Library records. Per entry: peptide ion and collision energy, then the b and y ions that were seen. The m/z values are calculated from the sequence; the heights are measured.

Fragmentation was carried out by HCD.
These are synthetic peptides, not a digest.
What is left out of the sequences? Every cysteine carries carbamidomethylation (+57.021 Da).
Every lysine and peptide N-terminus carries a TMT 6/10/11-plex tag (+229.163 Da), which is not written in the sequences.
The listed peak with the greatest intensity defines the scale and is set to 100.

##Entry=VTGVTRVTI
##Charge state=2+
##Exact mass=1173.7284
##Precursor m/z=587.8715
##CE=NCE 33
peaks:
132.10 = 10 y1
233.15 = 52 y2
329.24 = 100 b1
332.22 = 4 y3
344.72 = 2 y6++
422.27 = 80 b6++
430.29 = 19 b2
471.80 = 28 b7++
487.31 = 11 b3
522.32 = 60 b8++
586.38 = 48 b4
589.37 = 10 y5
687.42 = 10 b5
688.44 = 5 y6
745.46 = 17 y7
846.50 = 61 y8

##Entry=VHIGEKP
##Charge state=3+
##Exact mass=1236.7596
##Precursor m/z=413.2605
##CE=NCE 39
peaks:
116.07 = 14 y1
233.65 = 22 b2++
290.19 = 2 b3++
318.71 = 12 b4++
329.24 = 68 b1
383.23 = 5 b5++
466.30 = 100 b2
473.33 = 21 y2
561.86 = 2 b6++
579.38 = 2 b3
602.37 = 5 y3
636.40 = 2 b4
659.39 = 26 y4
765.45 = 3 b5
772.48 = 2 y5

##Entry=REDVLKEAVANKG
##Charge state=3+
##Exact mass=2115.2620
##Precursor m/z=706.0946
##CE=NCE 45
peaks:
315.67 = 12 b3++
386.27 = 36 b1
433.30 = 27 y2
515.31 = 14 b2
547.34 = 33 y3
600.38 = 18 b6++
618.38 = 48 y4
630.34 = 100 b3
637.90 = 6 y8++
664.90 = 46 b7++
700.42 = 29 b8++
717.45 = 18 y5
729.41 = 21 b4
749.95 = 14 b9++
788.48 = 22 y6
842.49 = 34 b5
917.53 = 14 y7
1328.79 = 8 b7

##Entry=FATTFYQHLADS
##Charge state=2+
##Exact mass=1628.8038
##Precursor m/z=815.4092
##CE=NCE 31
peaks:
221.08 = 2 y2
377.24 = 4 b1
405.20 = 1 y4
448.28 = 4 b2
542.26 = 18 y5
549.32 = 4 b3
613.31 = 100 b8++
650.37 = 10 b4
669.86 = 48 b9++
705.37 = 31 b10++
762.89 = 43 b11++
797.44 = 30 b5
833.38 = 2 y7
960.50 = 19 b6
1088.56 = 58 b7
1225.62 = 2 b8

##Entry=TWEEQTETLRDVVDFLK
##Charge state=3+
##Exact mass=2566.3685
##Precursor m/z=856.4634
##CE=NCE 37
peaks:
331.22 = 40 b1
376.28 = 76 y1
489.36 = 29 y2
517.30 = 14 b2
610.86 = 3 y8++
636.43 = 96 y3
646.34 = 24 b3
667.41 = 5 y9++
717.93 = 65 y10++
751.46 = 33 y4
775.38 = 26 b4
782.45 = 3 y11++
809.90 = 34 b11++
832.97 = 7 y12++
859.43 = 12 b12++
897.00 = 11 y13++
903.44 = 18 b5
908.97 = 12 b13++
949.59 = 17 y6
961.53 = 23 y14++
966.48 = 100 b14++
1004.49 = 11 b6
1026.05 = 15 y15++
1040.02 = 13 b15++
1064.62 = 19 y7
1096.56 = 10 b16++
1119.09 = 26 y16++
1133.53 = 17 b7
1234.58 = 6 b8

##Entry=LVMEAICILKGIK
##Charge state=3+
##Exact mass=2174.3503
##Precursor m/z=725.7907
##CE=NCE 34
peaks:
343.25 = 86 b1
376.28 = 79 y1
442.32 = 58 b2
452.32 = 29 y4++
489.36 = 17 y2
508.87 = 38 y5++
546.38 = 100 y3
565.41 = 24 y6++
573.36 = 27 b3
645.42 = 40 y7++
701.96 = 26 y8++
702.41 = 44 b4
737.48 = 47 y9++
773.44 = 58 b5
802.00 = 43 y10++
815.50 = 77 b10++
844.01 = 34 b11++
867.52 = 77 y11++
886.53 = 58 b6
900.55 = 41 b12++
903.64 = 44 y4
917.06 = 99 y12++
1016.72 = 30 y5
1046.56 = 33 b7
1129.81 = 10 y6
1159.64 = 19 b8
1272.73 = 14 b9
1289.84 = 24 y7
1402.92 = 9 y8
1629.98 = 3 b10

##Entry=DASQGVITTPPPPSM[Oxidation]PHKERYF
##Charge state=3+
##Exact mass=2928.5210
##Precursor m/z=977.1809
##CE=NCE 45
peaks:
243.13 = 1 y3++
345.20 = 20 b1
416.23 = 16 b2
485.25 = 11 y3
503.27 = 19 b3
603.34 = 11 y7++
631.32 = 24 b4
688.35 = 100 b5
787.41 = 49 b6
900.50 = 9 b7
971.55 = 2 y5
1001.55 = 3 b8
1102.59 = 2 b9
1108.61 = 1 y6
1205.66 = 6 y7

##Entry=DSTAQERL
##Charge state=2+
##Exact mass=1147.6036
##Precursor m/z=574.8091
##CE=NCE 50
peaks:
132.10 = 11 y1
288.20 = 40 y2
345.20 = 75 b1
417.25 = 6 y3
432.23 = 52 b2
509.26 = 7 b7++
533.28 = 100 b3
545.30 = 7 y4
604.31 = 83 b4
616.34 = 7 y5
717.39 = 3 y6
732.37 = 30 b5
804.42 = 33 y7
861.42 = 14 b6

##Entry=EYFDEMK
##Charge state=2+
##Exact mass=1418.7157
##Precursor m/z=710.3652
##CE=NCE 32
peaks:
359.21 = 82 b1
376.28 = 52 y1
507.32 = 46 y2
522.28 = 43 b2
636.36 = 88 y3
669.34 = 23 b3
751.39 = 33 y4
784.37 = 100 b4
898.45 = 37 y5
913.41 = 47 b5
1044.45 = 22 b6
1061.52 = 56 y6

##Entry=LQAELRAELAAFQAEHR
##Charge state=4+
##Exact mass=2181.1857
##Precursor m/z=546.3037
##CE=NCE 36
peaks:
156.59 = 3 y2++
175.12 = 14 y1
256.63 = 3 y4++
312.18 = 21 y2
320.66 = 2 y5++
343.25 = 4 b1
394.20 = 5 y6++
429.71 = 1 y7++
441.22 = 13 y3
470.79 = 2 b6++
471.31 = 3 b2
506.31 = 1 b7++
512.26 = 45 y4
542.35 = 1 b3
570.83 = 30 b8++
627.37 = 37 b9++
640.32 = 28 y5
662.89 = 82 b10++
671.39 = 7 b4
698.41 = 100 b11++
771.95 = 22 b12++
787.38 = 9 y6
835.97 = 4 b13++
858.42 = 3 y7
871.49 = 1 b14++
936.01 = 1 b15++
1395.82 = 1 b11

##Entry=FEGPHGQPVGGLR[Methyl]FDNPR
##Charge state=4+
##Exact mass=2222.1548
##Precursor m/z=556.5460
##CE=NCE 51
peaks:
175.12 = 20 y1
272.17 = 14 y2
311.18 = 5 y7+++
377.24 = 31 b1
386.21 = 22 y3
399.21 = 9 b5++
427.72 = 4 b6++
491.75 = 3 b7++
501.24 = 3 y4
506.28 = 47 b2
523.28 = 1 y9++
563.30 = 100 b3
621.34 = 1 y11++
648.31 = 5 y5
660.36 = 10 b4
797.41 = 1 b5